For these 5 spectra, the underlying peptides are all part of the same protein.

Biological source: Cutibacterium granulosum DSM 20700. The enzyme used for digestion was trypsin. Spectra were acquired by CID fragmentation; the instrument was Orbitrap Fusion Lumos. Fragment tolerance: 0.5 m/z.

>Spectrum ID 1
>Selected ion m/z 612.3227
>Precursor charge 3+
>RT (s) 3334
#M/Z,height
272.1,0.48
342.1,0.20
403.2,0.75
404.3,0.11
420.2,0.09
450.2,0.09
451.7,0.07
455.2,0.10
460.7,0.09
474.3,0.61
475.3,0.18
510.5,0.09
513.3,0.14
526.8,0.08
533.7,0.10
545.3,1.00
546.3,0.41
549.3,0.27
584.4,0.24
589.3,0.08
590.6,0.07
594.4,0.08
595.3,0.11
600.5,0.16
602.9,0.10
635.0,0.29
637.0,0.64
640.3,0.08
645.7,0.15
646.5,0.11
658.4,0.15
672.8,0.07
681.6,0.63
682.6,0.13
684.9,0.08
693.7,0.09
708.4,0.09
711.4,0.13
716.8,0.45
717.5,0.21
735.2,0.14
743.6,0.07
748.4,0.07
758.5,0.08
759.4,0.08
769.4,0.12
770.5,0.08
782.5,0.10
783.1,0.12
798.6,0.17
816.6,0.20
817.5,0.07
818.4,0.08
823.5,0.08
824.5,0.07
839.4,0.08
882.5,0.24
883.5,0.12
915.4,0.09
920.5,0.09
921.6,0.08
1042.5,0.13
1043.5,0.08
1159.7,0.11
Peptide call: YGGATVGAATAVGTIAAMPR
Probability correct: 0.99
Peaks accounted for:
272.1 y2 +PR
403.2 y3 +M
474.3 y4 +A
545.3 y5 +A
658.4 y6 +I
915.4 y9 +VGT
693.7 y15(2+)
450.2 b5
549.3 b6 +V
748.4 b9 +GAA
920.5 b11 +TA
460.7 b11(2+)
510.5 b12(2+) +V
589.3 b14(2+) +GT
645.7 b15(2+) +I
681.6 b16(2+) +A
716.8 b17(2+) +A
782.5 b18(2+) +M
640.3 y6-18
635.0 y14-18(2+)
451.7 b11-18(2+)
637.0 b15-18(2+)
404.3 y3 13C
475.3 y4 13C
546.3 y5 13C

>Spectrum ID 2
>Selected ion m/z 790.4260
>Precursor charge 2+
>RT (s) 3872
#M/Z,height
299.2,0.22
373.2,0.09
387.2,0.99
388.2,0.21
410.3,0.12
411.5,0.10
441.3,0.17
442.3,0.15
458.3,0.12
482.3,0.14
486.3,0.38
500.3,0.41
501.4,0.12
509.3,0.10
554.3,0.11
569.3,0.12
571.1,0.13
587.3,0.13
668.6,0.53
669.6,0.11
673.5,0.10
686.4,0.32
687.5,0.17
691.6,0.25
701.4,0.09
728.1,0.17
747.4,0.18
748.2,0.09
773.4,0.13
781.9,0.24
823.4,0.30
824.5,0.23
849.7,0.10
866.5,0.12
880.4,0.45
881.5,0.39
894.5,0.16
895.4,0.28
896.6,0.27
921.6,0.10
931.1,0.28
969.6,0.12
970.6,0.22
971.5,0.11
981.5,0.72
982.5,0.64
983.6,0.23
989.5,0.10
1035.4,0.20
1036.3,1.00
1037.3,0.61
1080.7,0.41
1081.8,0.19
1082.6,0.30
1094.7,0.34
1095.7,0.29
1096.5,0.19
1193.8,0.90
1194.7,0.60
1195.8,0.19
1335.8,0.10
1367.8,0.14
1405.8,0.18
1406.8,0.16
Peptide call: MLAGLLTGHWLPDR
Probability correct: 0.99
Peaks accounted for:
387.2 y3 +PDR
500.3 y4 +L
686.4 y5 +W
823.4 y6 +H
880.4 y7 +G
981.5 y8 +T
1094.7 y9 +L
1335.8 y12 +AGL
668.6 y12(2+)
373.2 b4
486.3 b5 +L
894.5 b9
1080.7 b10 +W
1193.8 b11 +L
1405.8 b13 +PD
458.3 a5
866.5 a9
482.3 y4-18 or y8-18(2+)
388.2 y3 13C
501.4 y4 13C
687.5 y5 13C
1081.8 b10 13C
1095.7 y9 13C
1194.7 b11 13C
1406.8 b13 13C

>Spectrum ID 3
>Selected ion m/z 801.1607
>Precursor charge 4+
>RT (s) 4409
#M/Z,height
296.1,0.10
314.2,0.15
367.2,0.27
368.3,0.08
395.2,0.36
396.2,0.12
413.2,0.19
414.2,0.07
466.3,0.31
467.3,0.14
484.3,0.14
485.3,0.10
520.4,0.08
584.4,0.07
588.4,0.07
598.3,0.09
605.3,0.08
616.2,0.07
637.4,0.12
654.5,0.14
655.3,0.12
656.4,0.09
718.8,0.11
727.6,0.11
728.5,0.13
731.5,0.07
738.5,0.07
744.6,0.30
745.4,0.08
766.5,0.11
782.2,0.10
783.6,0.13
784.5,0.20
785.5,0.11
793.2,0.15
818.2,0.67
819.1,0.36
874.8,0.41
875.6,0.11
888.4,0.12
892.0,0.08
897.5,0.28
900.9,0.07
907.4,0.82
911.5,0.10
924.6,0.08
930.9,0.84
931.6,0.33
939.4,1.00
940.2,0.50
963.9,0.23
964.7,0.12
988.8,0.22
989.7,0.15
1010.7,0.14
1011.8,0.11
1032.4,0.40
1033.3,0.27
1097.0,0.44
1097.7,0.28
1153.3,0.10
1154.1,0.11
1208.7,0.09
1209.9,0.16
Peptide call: EALVAGGGELLESVELFDVYAGEQVGEHRK
Probability correct: 0.99
Peaks accounted for:
520.4 y9(2+)
744.6 y13(2+)
818.2 y14(2+) +F
874.8 y15(2+) +L
939.4 y16(2+) +E
988.8 y17(2+) +V
1032.4 y18(2+) +S
1097.0 y19(2+) +E
731.5 y19(3+)
1153.3 y20(2+) +L
1209.9 y21(2+) +L
930.9 y26(3+)
314.2 b3 +EAL
413.2 b4 +V
484.3 b5 +A
598.3 b7 +GG
655.3 b8 +G
897.5 b10 +EL
1010.7 b11 +L
296.1 b3-18
395.2 b4-18
466.3 b5-18
1208.7 b13-18
637.4 b8-18 or y11(2+)
784.5 b9 or b16(2+)
396.2 b4-18 13C
414.2 b4 13C
1011.8 b11 13C

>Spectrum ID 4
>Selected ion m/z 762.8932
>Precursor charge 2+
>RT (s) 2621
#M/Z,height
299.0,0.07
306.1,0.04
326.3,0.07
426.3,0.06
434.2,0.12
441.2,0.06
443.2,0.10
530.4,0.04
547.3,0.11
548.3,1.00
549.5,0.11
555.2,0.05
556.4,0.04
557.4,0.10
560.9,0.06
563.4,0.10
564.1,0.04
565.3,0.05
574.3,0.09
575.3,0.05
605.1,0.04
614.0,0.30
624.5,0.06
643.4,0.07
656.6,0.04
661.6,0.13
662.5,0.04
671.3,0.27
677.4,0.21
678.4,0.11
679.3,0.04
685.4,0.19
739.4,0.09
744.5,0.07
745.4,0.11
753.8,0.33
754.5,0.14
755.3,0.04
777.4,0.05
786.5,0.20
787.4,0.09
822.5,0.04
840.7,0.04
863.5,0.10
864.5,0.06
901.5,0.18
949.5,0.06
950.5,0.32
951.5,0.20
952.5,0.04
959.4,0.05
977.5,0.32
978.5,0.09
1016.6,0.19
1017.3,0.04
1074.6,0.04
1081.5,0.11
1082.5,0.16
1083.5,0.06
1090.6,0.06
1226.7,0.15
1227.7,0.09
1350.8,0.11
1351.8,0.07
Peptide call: LANPLDDTHPYLR
Probability correct: 0.99
Peaks accounted for:
548.3 y4
685.4 y5 +H
786.5 y6 +T
901.5 y7 +D
1016.6 y8 +D
565.3 y9(2+) +L
1226.7 y10 +P
614.0 y10(2+)
624.5 b6
739.4 b7 +D
977.5 b9 +TH
1074.6 b10 +P
1350.8 b12 +YL
530.4 y4-18
822.5 b8-18
959.4 b9-18
949.5 a9
753.8 parent-18(2+)
549.5 y4 13C
787.4 y6 13C
978.5 b9 13C
1227.7 y10 13C
1351.8 b12 13C

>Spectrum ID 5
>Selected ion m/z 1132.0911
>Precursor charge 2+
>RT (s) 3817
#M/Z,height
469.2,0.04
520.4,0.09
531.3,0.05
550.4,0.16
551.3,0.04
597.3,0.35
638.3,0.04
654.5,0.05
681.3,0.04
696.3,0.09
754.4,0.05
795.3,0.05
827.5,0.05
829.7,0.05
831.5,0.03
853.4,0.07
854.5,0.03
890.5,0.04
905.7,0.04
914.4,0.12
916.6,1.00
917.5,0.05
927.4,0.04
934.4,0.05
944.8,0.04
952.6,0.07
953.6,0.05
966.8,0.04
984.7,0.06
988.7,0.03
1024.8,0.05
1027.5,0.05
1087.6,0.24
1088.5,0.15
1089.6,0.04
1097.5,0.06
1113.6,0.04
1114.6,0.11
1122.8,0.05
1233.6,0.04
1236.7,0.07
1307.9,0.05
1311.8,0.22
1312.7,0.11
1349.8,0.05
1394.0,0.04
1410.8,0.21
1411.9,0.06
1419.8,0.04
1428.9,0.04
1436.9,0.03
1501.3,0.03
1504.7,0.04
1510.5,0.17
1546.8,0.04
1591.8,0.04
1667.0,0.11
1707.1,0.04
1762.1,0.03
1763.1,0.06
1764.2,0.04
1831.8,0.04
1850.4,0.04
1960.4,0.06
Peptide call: AGGEVSGPVVVGQVLSMVPESHK
Probability correct: 0.99
Peaks accounted for:
597.3 y5
696.3 y6 +V
827.5 y7 +M
914.4 y8 +S
1027.5 y9 +L
1311.8 y12 +GQV
1410.8 y13 +V
1763.1 y17
754.4 b9
853.4 b10 +V
952.6 b11 +V
1349.8 b15
1436.9 b16 +S
1667.0 b18 +MV
1591.8 y15-17
916.6 y18-18(2+)
1087.6 y22-18(2+)
934.4 b11-18
1419.8 b16-17
854.5 b10 13C
953.6 b11 13C
1312.7 y12 13C
1411.9 y13 13C
1764.2 y17 13C

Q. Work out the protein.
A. Phenylalanine--tRNA ligase beta subunit (pheT, U1GEQ8).

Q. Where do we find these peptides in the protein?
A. AGGEVSGPVVVGQVLSMVPESHK (40-62), YGGATVGAATAVGTIAAMPR (416-435), LANPLDDTHPYLR (567-579), MLAGLLTGHWLPDR (645-658), EALVAGGGELLESVELFDVYAGEQVGEHRK (779-808).

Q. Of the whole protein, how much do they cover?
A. The sequence coverage is 100 of 850 residues, equal to 12%.